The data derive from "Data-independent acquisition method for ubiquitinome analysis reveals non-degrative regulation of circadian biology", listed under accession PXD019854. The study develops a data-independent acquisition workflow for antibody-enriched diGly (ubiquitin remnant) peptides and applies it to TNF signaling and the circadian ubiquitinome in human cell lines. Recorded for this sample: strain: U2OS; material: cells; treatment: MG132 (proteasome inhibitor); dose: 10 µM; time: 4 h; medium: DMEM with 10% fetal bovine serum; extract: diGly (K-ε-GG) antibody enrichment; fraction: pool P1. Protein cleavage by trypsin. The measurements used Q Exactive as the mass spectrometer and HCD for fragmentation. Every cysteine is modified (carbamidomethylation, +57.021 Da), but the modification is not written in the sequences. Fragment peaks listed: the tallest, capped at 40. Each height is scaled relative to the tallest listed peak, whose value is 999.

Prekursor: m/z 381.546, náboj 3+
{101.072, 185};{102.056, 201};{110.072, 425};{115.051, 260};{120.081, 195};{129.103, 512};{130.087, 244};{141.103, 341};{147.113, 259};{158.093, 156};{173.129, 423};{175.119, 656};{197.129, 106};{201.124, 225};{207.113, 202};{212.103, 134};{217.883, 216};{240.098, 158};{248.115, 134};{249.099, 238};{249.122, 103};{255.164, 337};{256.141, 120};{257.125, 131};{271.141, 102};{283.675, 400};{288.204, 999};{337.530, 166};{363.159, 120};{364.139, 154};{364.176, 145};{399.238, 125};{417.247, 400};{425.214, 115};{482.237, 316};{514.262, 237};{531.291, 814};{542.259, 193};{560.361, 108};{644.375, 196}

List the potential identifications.
QGAK[GG]INEIR (confidence 99%)

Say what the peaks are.
a(1): 101.072
imm. E: 102.056
a(2): 158.093
y(1): 175.119
b(3)-NH3: 240.098
b(3): 257.125
y(2): 288.204
y(3)-H2O: 399.238
y(3): 417.247
b(4)-NH3: 482.237
y(4)-NH3: 514.262
y(4): 531.291
y(5): 644.375

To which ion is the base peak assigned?
Ion: y(2). m/z: 288.204. Corresponds to the last 2 residues (IR), charge 1+.

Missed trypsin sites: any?
No site was missed.

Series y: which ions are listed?
y1, y2, y3, y4 and y5.